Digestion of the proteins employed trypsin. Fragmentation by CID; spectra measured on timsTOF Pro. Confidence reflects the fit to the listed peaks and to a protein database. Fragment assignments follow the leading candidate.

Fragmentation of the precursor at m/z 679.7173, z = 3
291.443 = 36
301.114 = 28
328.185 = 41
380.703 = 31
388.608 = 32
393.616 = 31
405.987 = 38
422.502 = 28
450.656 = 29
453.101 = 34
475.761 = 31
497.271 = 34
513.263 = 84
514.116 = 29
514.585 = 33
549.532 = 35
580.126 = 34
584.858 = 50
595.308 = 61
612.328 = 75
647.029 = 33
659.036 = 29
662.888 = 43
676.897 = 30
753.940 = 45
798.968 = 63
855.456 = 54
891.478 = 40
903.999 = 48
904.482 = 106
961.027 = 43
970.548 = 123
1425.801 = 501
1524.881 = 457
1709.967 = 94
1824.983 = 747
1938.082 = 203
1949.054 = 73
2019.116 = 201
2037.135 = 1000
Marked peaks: no assignments
Candidate: none found
Precursor neutral mass: 2036.130 Da